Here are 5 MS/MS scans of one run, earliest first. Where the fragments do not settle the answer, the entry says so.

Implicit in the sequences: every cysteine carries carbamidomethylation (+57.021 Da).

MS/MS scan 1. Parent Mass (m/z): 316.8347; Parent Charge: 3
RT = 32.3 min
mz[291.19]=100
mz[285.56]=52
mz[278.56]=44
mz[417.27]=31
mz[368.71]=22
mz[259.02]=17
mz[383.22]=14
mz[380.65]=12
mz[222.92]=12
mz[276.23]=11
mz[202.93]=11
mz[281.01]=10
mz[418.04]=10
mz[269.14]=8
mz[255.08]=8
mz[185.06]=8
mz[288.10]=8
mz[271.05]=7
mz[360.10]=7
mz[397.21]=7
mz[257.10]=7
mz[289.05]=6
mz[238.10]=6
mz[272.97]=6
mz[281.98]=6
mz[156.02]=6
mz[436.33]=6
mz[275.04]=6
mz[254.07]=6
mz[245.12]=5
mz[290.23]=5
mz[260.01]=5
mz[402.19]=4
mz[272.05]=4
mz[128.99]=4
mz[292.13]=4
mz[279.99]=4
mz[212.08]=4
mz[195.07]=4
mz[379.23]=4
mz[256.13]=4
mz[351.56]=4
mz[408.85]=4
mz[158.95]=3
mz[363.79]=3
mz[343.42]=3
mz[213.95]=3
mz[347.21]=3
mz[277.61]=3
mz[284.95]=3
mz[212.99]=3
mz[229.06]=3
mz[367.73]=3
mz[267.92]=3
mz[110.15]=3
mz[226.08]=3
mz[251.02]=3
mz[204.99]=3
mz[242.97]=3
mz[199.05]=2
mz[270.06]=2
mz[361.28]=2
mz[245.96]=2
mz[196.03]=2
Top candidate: DPNPKQIH
Probability correct: 0.99
Could also be: none found
Modifications: none; Molecular formula: C41H65N13O13; Precursor neutral mass: 947.482 Da
Assigned peaks:
mz[291.19]=100 = n/a
mz[285.56]=52 = n/a
mz[278.56]=44 = y7 3+
mz[417.27]=31 = y7 2+
mz[368.71]=22 = y6 2+
mz[259.02]=17 = n/a
mz[383.22]=14 = n/a
mz[380.65]=12 = n/a
mz[222.92]=12 = n/a
mz[276.23]=11 = n/a
mz[202.93]=11 = n/a
mz[281.01]=10 = n/a
mz[418.04]=10 = n/a
mz[269.14]=8 = y2
mz[255.08]=8 = n/a
mz[185.06]=8 = n/a
mz[288.10]=8 = n/a
mz[271.05]=7 = n/a
mz[360.10]=7 = n/a
mz[397.21]=7 = n/a
mz[257.10]=7 = n/a
mz[289.05]=6 = n/a
mz[238.10]=6 = n/a
mz[272.97]=6 = n/a
mz[281.98]=6 = n/a
mz[156.02]=6 = n/a
mz[436.33]=6 = n/a
mz[275.04]=6 = n/a
mz[254.07]=6 = n/a
mz[245.12]=5 = n/a
mz[290.23]=5 = n/a
mz[260.01]=5 = n/a
mz[402.19]=4 = n/a
mz[272.05]=4 = n/a
mz[128.99]=4 = n/a
mz[292.13]=4 = n/a
mz[279.99]=4 = n/a
mz[212.08]=4 = n/a
mz[195.07]=4 = n/a
mz[379.23]=4 = n/a
mz[256.13]=4 = n/a
mz[351.56]=4 = n/a
mz[408.85]=4 = n/a
mz[158.95]=3 = n/a
mz[363.79]=3 = n/a
mz[343.42]=3 = n/a
mz[213.95]=3 = n/a
mz[347.21]=3 = n/a
mz[277.61]=3 = n/a
mz[284.95]=3 = n/a
mz[212.99]=3 = n/a
mz[229.06]=3 = n/a
mz[367.73]=3 = n/a
mz[267.92]=3 = n/a
mz[110.15]=3 = Imm-H
mz[226.08]=3 = n/a
mz[251.02]=3 = n/a
mz[204.99]=3 = n/a
mz[242.97]=3 = n/a
mz[199.05]=2 = n/a
mz[270.06]=2 = n/a
mz[361.28]=2 = n/a
mz[245.96]=2 = n/a
mz[196.03]=2 = n/a

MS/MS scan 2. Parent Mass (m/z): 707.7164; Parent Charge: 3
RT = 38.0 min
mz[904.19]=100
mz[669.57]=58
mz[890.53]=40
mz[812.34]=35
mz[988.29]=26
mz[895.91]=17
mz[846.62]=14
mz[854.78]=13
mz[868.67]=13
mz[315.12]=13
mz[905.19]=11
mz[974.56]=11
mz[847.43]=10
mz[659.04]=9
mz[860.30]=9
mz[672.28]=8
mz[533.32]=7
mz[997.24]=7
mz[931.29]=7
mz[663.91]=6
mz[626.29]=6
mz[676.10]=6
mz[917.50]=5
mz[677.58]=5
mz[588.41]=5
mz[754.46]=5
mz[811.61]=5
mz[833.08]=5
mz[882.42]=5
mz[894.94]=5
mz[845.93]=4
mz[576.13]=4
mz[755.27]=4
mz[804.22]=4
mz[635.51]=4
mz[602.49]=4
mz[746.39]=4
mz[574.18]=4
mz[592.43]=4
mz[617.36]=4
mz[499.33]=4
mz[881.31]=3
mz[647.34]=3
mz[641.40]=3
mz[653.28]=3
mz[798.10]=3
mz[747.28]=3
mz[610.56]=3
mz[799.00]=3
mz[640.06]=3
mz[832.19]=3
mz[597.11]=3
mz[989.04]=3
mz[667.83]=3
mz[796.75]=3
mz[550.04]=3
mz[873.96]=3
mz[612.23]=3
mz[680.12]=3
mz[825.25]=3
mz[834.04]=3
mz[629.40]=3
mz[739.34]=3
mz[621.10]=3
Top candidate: DCSVQRRHQKVVEIAPAK
Probability correct: 0.90
Could also be: none found
Modifications: only the fixed ones; Molecular formula: C89H153N31O27S; Precursor neutral mass: 2120.127 Da
Assigned peaks:
mz[904.19]=100 = b15 2+
mz[669.57]=58 = y17 3+
mz[890.53]=40 = n/a
mz[812.34]=35 = b13 2+
mz[988.29]=26 = b17 2+
mz[895.91]=17 = n/a
mz[846.62]=14 = n/a
mz[854.78]=13 = n/a
mz[868.67]=13 = b14 2+
mz[315.12]=13 = y3
mz[905.19]=11 = n/a
mz[974.56]=11 = n/a
mz[847.43]=10 = n/a
mz[659.04]=9 = b17 3+
mz[860.30]=9 = n/a
mz[672.28]=8 = n/a
mz[533.32]=7 = n/a
mz[997.24]=7 = n/a
mz[931.29]=7 = n/a
mz[663.91]=6 = n/a
mz[626.29]=6 = n/a
mz[676.10]=6 = n/a
mz[917.50]=5 = n/a
mz[677.58]=5 = n/a
mz[588.41]=5 = n/a
mz[754.46]=5 = n/a
mz[811.61]=5 = n/a
mz[833.08]=5 = n/a
mz[882.42]=5 = n/a
mz[894.94]=5 = n/a
mz[845.93]=4 = n/a
mz[576.13]=4 = n/a
mz[755.27]=4 = n/a
mz[804.22]=4 = n/a
mz[635.51]=4 = n/a
mz[602.49]=4 = n/a
mz[746.39]=4 = b6
mz[574.18]=4 = n/a
mz[592.43]=4 = n/a
mz[617.36]=4 = n/a
mz[499.33]=4 = y5
mz[881.31]=3 = n/a
mz[647.34]=3 = n/a
mz[641.40]=3 = n/a
mz[653.28]=3 = n/a
mz[798.10]=3 = n/a
mz[747.28]=3 = n/a
mz[610.56]=3 = n/a
mz[799.00]=3 = n/a
mz[640.06]=3 = n/a
mz[832.19]=3 = n/a
mz[597.11]=3 = n/a
mz[989.04]=3 = n/a
mz[667.83]=3 = n/a
mz[796.75]=3 = n/a
mz[550.04]=3 = n/a
mz[873.96]=3 = n/a
mz[612.23]=3 = n/a
mz[680.12]=3 = n/a
mz[825.25]=3 = n/a
mz[834.04]=3 = n/a
mz[629.40]=3 = n/a
mz[739.34]=3 = n/a
mz[621.10]=3 = n/a

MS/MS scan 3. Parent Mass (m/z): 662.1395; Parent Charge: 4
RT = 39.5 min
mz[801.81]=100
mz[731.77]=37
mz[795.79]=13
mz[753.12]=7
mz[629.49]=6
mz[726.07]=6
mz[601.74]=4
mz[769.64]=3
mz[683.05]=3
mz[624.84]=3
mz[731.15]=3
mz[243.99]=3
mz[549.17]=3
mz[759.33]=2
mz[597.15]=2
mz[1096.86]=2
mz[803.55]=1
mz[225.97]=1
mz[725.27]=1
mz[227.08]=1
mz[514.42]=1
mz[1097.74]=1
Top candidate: DQPLPIIKAENKEAAPAKKAEKKK
Probability correct: 0.60
Could also be: none found
Precursor neutral mass: 2644.529 Da
Assigned peaks:
mz[801.81]=100 = y22 3+
mz[731.77]=37 = y20 3+ or y6
mz[795.79]=13 = y22-H2O 3+ or y22-NH3 3+
mz[753.12]=7 = n/a
mz[629.49]=6 = n/a
mz[726.07]=6 = n/a
mz[601.74]=4 = n/a
mz[769.64]=3 = n/a
mz[683.05]=3 = n/a
mz[624.84]=3 = n/a
mz[731.15]=3 = n/a
mz[243.99]=3 = b2
mz[549.17]=3 = n/a
mz[759.33]=2 = n/a
mz[597.15]=2 = n/a
mz[1096.86]=2 = n/a
mz[803.55]=1 = n/a
mz[225.97]=1 = n/a
mz[725.27]=1 = n/a
mz[227.08]=1 = n/a
mz[514.42]=1 = n/a
mz[1097.74]=1 = n/a

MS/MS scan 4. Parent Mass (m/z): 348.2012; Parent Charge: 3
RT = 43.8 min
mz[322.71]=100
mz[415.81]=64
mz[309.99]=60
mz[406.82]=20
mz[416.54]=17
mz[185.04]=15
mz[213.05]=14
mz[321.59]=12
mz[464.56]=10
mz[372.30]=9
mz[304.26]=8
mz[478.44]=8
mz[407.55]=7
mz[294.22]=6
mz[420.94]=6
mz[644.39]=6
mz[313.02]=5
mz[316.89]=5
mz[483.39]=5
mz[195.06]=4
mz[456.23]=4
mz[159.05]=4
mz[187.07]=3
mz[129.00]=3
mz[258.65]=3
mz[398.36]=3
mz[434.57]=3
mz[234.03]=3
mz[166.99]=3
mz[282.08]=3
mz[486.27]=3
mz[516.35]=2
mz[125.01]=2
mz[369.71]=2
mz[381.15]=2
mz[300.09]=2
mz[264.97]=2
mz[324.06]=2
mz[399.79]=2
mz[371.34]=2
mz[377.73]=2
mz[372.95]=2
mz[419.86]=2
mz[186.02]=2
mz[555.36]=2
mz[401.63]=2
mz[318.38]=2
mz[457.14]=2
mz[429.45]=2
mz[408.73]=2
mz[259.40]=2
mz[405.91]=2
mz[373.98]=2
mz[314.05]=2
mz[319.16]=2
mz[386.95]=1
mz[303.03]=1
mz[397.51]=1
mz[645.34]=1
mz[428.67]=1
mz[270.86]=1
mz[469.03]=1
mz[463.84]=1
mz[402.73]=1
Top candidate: DPSVGAGKLKA
Probability correct: 0.99
Could also be: none found
Modifications: none; Molecular formula: C45H79N13O15; Precursor neutral mass: 1041.582 Da
Assigned peaks:
mz[322.71]=100 = y7 2+
mz[415.81]=64 = y9 2+
mz[309.99]=60 = y10 3+
mz[406.82]=20 = y9-H2O 2+
mz[416.54]=17 = n/a
mz[185.04]=15 = a2
mz[213.05]=14 = b2
mz[321.59]=12 = n/a
mz[464.56]=10 = y10 2+
mz[372.30]=9 = y8 2+
mz[304.26]=8 = n/a
mz[478.44]=8 = n/a
mz[407.55]=7 = n/a
mz[294.22]=6 = y6 2+
mz[420.94]=6 = n/a
mz[644.39]=6 = y7
mz[313.02]=5 = n/a
mz[316.89]=5 = n/a
mz[483.39]=5 = n/a
mz[195.06]=4 = b2-H2O
mz[456.23]=4 = b5
mz[159.05]=4 = n/a
mz[187.07]=3 = n/a
mz[129.00]=3 = n/a
mz[258.65]=3 = y5 2+
mz[398.36]=3 = n/a
mz[434.57]=3 = n/a
mz[234.03]=3 = n/a
mz[166.99]=3 = n/a
mz[282.08]=3 = b3-H2O
mz[486.27]=3 = n/a
mz[516.35]=2 = y5
mz[125.01]=2 = n/a
mz[369.71]=2 = n/a
mz[381.15]=2 = b4-H2O
mz[300.09]=2 = b3
mz[264.97]=2 = n/a
mz[324.06]=2 = n/a
mz[399.79]=2 = n/a
mz[371.34]=2 = n/a
mz[377.73]=2 = n/a
mz[372.95]=2 = n/a
mz[419.86]=2 = n/a
mz[186.02]=2 = n/a
mz[555.36]=2 = n/a
mz[401.63]=2 = n/a
mz[318.38]=2 = n/a
mz[457.14]=2 = n/a
mz[429.45]=2 = n/a
mz[408.73]=2 = n/a
mz[259.40]=2 = n/a
mz[405.91]=2 = n/a
mz[373.98]=2 = n/a
mz[314.05]=2 = n/a
mz[319.16]=2 = n/a
mz[386.95]=1 = n/a
mz[303.03]=1 = n/a
mz[397.51]=1 = n/a
mz[645.34]=1 = y7 isotope
mz[428.67]=1 = n/a
mz[270.86]=1 = n/a
mz[469.03]=1 = n/a
mz[463.84]=1 = n/a
mz[402.73]=1 = n/a

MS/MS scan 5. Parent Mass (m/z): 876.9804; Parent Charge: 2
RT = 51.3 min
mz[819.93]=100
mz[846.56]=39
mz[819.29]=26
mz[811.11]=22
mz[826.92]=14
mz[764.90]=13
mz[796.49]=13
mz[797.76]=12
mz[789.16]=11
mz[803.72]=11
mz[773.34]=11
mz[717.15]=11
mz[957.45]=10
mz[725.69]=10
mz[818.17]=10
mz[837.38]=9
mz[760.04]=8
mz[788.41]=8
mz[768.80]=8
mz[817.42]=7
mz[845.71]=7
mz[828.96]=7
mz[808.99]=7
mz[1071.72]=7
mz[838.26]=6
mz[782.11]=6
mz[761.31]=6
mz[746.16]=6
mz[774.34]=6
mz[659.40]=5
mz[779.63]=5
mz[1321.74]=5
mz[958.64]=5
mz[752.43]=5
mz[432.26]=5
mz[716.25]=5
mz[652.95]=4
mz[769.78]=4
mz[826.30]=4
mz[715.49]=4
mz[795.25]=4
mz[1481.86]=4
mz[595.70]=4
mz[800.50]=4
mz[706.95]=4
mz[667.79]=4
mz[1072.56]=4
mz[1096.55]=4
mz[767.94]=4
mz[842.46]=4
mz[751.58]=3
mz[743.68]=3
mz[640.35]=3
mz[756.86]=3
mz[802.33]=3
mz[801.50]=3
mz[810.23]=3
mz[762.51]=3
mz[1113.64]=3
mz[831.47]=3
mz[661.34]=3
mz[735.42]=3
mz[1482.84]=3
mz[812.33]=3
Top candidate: DRCGLLLERHAKIAT
Probability correct: 0.99
Could also be: none found
Modifications: only the fixed ones; Molecular formula: C74H129N25O22S; Precursor neutral mass: 1751.946 Da
Assigned peaks:
mz[819.93]=100 = y14 2+
mz[846.56]=39 = n/a
mz[819.29]=26 = n/a
mz[811.11]=22 = n/a
mz[826.92]=14 = n/a
mz[764.90]=13 = n/a
mz[796.49]=13 = y7
mz[797.76]=12 = n/a
mz[789.16]=11 = n/a
mz[803.72]=11 = n/a
mz[773.34]=11 = n/a
mz[717.15]=11 = n/a
mz[957.45]=10 = b8
mz[725.69]=10 = b12 2+
mz[818.17]=10 = n/a
mz[837.38]=9 = n/a
mz[760.04]=8 = n/a
mz[788.41]=8 = n/a
mz[768.80]=8 = n/a
mz[817.42]=7 = n/a
mz[845.71]=7 = n/a
mz[828.96]=7 = n/a
mz[808.99]=7 = n/a
mz[1071.72]=7 = n/a
mz[838.26]=6 = n/a
mz[782.11]=6 = n/a
mz[761.31]=6 = n/a
mz[746.16]=6 = n/a
mz[774.34]=6 = n/a
mz[659.40]=5 = n/a
mz[779.63]=5 = n/a
mz[1321.74]=5 = n/a
mz[958.64]=5 = b8 isotope
mz[752.43]=5 = n/a
mz[432.26]=5 = n/a
mz[716.25]=5 = n/a
mz[652.95]=4 = n/a
mz[769.78]=4 = n/a
mz[826.30]=4 = n/a
mz[715.49]=4 = b6
mz[795.25]=4 = n/a
mz[1481.86]=4 = y13
mz[595.70]=4 = n/a
mz[800.50]=4 = n/a
mz[706.95]=4 = n/a
mz[667.79]=4 = n/a
mz[1072.56]=4 = n/a
mz[1096.55]=4 = b9-NH3
mz[767.94]=4 = n/a
mz[842.46]=4 = n/a
mz[751.58]=3 = n/a
mz[743.68]=3 = n/a
mz[640.35]=3 = y6
mz[756.86]=3 = n/a
mz[802.33]=3 = n/a
mz[801.50]=3 = n/a
mz[810.23]=3 = n/a
mz[762.51]=3 = n/a
mz[1113.64]=3 = b9
mz[831.47]=3 = n/a
mz[661.34]=3 = n/a
mz[735.42]=3 = n/a
mz[1482.84]=3 = y13 isotope
mz[812.33]=3 = n/a

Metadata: Derived from Schizosaccharomyces pombe OY26. Experimental condition: strain: oy26; material: whole cell lysate; extract: in-gel digest with AspN. Peptides were generated by digestion with Asp-N. Acquisition details: instrument LTQ Orbitrap Elite, fragmentation CID. Fragment tolerance: 0.5 m/z.